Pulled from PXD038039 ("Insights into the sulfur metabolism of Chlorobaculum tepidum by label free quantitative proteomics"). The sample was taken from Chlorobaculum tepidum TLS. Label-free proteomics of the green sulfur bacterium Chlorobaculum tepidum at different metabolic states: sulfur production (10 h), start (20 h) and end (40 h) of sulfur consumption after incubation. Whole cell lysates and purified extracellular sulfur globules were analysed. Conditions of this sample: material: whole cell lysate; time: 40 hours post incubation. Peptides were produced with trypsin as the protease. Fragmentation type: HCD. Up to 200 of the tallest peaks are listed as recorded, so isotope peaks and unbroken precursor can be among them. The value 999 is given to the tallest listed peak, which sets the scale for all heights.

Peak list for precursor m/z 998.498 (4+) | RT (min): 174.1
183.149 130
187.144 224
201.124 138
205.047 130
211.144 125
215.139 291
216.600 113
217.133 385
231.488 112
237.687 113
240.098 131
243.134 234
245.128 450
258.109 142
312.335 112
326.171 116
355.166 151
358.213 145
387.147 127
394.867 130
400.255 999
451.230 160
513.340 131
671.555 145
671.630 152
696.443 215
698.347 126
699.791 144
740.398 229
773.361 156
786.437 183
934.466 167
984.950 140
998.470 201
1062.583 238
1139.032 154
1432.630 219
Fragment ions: 187.144 a2+, 215.139 b2+, 326.171 internal DIP, 358.213 internal PFI, 400.255 y4+, 513.340 y5+, 786.437 y8+, 934.466 b9+, 1062.583 y10+
Possible peptides:
- LTPFISSMGSM(ox)M(ox)APAFKVDISEDEKAIYLSADIPGVK (very low)
- LTPFISSM(ox)GSMM(ox)APAFKVDISEDEKAIYLSADIPGVK (very low)
- LTPFISSM(ox)GSM(ox)MAPAFKVDISEDEKAIYLSADIPGVK (very low)
Too few site-determining ions to place the modification firmly.